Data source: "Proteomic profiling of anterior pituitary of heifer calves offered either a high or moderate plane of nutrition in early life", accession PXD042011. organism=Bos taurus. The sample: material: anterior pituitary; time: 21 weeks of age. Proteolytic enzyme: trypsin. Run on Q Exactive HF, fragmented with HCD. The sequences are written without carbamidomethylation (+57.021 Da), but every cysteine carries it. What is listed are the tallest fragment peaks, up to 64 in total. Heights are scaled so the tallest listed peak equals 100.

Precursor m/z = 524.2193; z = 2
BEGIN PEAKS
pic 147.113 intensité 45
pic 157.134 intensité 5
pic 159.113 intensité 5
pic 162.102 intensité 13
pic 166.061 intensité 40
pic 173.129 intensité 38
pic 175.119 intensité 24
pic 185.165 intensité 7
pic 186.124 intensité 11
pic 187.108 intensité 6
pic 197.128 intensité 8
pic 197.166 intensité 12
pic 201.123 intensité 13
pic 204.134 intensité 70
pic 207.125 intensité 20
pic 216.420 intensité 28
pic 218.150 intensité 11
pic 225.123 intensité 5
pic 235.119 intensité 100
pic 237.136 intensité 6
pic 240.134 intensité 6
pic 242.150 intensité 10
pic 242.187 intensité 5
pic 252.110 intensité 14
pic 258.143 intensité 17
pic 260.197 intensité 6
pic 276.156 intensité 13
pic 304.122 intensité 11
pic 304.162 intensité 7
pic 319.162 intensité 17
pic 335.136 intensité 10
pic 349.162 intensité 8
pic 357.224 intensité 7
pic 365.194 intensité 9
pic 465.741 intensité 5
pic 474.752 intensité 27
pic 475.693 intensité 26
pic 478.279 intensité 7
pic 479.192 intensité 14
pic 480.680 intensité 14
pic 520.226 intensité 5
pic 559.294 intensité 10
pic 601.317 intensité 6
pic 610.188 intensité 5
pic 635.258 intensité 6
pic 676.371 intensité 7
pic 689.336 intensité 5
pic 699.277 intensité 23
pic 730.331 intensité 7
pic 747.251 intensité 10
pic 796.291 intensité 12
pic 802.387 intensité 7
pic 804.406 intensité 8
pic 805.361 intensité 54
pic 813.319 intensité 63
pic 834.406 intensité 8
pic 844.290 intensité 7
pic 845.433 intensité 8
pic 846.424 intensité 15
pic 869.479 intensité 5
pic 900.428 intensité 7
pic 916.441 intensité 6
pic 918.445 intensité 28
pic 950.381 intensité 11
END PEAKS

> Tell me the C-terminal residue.
Lysine, K.

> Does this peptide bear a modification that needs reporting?
No, nothing to report.

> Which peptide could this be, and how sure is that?
PHNGYCDGK (very high)

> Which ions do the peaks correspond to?
- 147.113: y1
- 204.134: y2
- 319.162: y3
- 479.192: y4
- 699.277: y6
- 813.319: y7
- 950.381: y8
- 475.693: y8^2
- 235.119: b2
- 349.162: b3
- 186.124: y2-H2O
- 187.108: y2-NH3
- 796.291: y7-NH3
- 207.125: a2
- 252.110: int(HN)
- 335.136: int(NGY)

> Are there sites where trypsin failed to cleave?
No.

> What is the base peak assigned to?
Identity of m/z 235.119: b2 - the first 2 residues (PH), charge 1+.